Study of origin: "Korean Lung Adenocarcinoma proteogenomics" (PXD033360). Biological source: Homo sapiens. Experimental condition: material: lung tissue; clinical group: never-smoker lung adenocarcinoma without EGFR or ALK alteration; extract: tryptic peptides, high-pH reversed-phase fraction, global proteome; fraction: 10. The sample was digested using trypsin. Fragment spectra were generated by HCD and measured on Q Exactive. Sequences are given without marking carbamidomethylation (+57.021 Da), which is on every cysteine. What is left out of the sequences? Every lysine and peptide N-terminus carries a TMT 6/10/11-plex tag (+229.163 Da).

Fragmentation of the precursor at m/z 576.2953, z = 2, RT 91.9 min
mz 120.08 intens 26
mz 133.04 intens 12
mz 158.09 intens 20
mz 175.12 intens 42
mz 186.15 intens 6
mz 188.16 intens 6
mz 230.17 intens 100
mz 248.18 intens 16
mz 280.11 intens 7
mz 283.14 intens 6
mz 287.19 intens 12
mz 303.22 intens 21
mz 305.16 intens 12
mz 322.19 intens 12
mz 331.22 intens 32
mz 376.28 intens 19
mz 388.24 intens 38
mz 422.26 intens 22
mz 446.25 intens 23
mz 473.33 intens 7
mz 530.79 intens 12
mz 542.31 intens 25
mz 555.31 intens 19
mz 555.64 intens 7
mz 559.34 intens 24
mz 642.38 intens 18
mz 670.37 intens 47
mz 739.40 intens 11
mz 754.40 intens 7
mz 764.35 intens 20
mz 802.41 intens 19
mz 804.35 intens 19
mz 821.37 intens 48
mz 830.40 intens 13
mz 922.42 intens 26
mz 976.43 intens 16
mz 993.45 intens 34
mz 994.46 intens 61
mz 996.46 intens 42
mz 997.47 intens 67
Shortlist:
- TGPGQCFR	0.99
Calculated monoisotopic mass: 1150.5756 Da | Share of listed intensity explained: 55% | Bond coverage: 6 of 7 | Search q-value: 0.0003 | Taxon: Homo sapiens | Observed mass: 1150.576 Da | Stretches of unproven order: P3-G4
Peak identities: 120.08 [Imm-F], 133.04 [Imm-C(cam)], 158.09 [y(1)-NH3], 175.12 [y(1)], 230.17 [cleaved tag], 283.14 [PGQ internal], 303.22 [a(1)], 305.16 [y(2)-NH3], 322.19 [y(2)], 331.22 [b(1)], 388.24 [b(2)], 542.31 [b(4)], 642.38 [a(5)], 670.37 [b(5)], 764.35 [y(6)], 802.41 [a(6)], 804.35 [y(7)-NH3], 821.37 [y(7)], 830.40 [b(6)]